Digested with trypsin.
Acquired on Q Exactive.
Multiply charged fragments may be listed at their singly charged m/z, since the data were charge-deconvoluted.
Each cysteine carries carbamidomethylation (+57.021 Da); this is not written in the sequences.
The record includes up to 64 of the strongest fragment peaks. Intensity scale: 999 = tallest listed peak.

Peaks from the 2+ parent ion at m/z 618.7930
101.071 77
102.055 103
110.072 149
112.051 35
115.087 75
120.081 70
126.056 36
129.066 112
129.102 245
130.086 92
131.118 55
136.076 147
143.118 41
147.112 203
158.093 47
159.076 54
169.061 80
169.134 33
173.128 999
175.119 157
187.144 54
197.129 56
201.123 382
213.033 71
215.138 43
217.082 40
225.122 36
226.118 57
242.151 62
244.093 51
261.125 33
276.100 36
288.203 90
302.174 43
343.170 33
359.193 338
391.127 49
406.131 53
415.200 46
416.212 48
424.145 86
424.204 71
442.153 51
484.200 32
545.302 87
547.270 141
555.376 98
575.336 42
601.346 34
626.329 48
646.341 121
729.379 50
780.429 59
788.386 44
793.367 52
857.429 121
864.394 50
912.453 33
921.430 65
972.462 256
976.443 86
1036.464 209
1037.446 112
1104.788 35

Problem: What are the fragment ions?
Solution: y1+ = 147.112, y3+ = 359.193, y5+ = 547.270, y6+ = 646.341, y7+ = 793.367, y9+ = 921.430, y10+ = 1036.464, b2+ = 201.123, y1-H2O+ = 129.102, y1-NH3+ = 130.086, y7-CH4SO+ = 729.379, y8-NH3++ = 424.204, y9-CH4SO+ = 857.429, y10-CH4SO+ = 972.462, a2+ = 173.128, internal GA-CO = 101.071, internal GA = 129.066, internal DGA = 244.093, internal GAM[Oxidation] = 276.100, internal DGAM[Oxidation] = 391.127

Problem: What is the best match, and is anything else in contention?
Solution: SLDGAM[Oxidation]VSTPDK (prob. 0.99)

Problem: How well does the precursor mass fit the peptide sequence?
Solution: Calculation gives m/z 618.7925, hence an error of +0.9 ppm.

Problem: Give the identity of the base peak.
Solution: m/z 173.128 is labelled a2+, which refers to the first 2 residues (SL), charge 1+, minus CO.

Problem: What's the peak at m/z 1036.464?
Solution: The ion y10+ gives the peak at m/z 1036.464; it corresponds to the last 10 residues (DGAMVSTPDK), charge 1+.